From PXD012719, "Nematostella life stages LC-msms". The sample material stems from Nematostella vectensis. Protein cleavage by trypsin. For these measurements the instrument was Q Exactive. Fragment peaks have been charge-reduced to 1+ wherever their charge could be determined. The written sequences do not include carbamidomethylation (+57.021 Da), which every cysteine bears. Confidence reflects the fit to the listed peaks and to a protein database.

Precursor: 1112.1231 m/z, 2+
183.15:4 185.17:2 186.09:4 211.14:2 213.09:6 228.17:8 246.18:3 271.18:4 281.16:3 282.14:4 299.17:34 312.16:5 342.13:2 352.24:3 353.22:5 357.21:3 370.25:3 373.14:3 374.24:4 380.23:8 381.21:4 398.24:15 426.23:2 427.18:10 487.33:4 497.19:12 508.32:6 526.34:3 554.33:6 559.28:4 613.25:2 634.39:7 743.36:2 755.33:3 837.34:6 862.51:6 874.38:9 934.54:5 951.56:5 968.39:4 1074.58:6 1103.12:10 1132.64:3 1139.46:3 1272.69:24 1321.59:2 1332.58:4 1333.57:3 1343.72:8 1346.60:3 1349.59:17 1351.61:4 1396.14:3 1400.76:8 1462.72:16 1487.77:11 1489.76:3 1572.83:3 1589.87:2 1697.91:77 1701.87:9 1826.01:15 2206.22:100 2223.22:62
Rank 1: QGLVKPISGAPTPDEVFLQVK
Est. probability: 0.99
Other contenders: none in contention
PTMs: none
Intensity explained: 51%
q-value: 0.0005
Protein's organism: Nematostella vectensis
Stretches of unproven order: Q1-G2, P6-I7, P11-T12, P13-D14, E15-V16, V20-K21
Fragment matches: 183.15: int. PI-CO | 186.09: b2 | 211.14: int. PI | 213.09: int. PD | 228.17: y2-H2O | 246.18: y2 | 271.18: a3 | 281.16: b3-H2O | 282.14: b3-NH3 | 299.17: b3 | 342.13: int. PDE | 357.21: y3-NH3 | 370.25: a4 | 374.24: y3 | 380.23: b4-H2O | 381.21: b4-NH3 | 398.24: b4 | 487.33: y4 | 508.32: b5-H2O | 526.34: b5 | 634.39: y5 | 862.51: y7 | 934.54: b10-NH3 | 951.56: b10 | 1074.58: y9 | 1103.12: parent-H2O^2 | 1132.64: b12-NH3 | 1272.69: y11 | 1343.72: y12 | 1400.76: y13 | 1487.77: y14 | 1572.83: b16-NH3 | 1589.87: b16 | 1697.91: y16 | 1826.01: y17